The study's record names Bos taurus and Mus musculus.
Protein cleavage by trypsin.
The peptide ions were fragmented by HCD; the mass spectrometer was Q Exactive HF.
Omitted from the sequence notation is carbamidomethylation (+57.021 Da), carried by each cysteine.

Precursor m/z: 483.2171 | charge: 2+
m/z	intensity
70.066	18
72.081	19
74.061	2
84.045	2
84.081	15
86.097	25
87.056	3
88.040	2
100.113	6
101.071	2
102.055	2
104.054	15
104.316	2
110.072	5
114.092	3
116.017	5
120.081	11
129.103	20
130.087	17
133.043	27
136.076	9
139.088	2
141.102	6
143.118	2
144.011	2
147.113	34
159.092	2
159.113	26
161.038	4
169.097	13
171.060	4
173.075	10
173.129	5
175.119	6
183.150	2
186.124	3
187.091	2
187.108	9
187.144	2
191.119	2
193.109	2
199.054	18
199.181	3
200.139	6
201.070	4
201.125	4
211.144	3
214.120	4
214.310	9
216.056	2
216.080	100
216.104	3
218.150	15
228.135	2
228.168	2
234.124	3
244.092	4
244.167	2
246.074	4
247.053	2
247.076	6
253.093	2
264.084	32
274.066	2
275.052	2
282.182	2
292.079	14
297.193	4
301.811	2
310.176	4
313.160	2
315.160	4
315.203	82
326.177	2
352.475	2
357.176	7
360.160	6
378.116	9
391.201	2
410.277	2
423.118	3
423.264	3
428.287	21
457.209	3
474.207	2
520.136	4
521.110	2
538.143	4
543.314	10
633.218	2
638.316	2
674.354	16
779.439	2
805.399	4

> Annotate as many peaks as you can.
70.066: imm. P
84.081: imm. K-NH3
86.097: imm. L/I
88.040: imm. D
104.054: imm. M
129.103: y_1-H2O
130.087: y_1-NH3
133.043: a_1
141.102: int(PA-CO)
147.113: y_1
169.097: int(PA)
183.150: int(LP-CO)
200.139: y_2-H2O
201.125: y_2-NH3
211.144: int(LP)
218.150: y_2
247.076: int(MD)
264.084: a_2
274.066: b_2-H2O
282.182: int(LPA)
292.079: b_2
297.193: y_3-H2O
315.203: y_3
360.160: int(MDL)
378.116: int(MMD)
410.277: y_4-H2O
423.118: b_3
428.287: y_4
457.209: int(MDLP)
474.207: precursor-H2O²⁺
520.136: b_4-H2O
538.143: b_4
543.314: y_5
633.218: b_5-H2O
674.354: y_6
805.399: y_7

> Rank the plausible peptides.
CMMDLPAK (confidence 99%)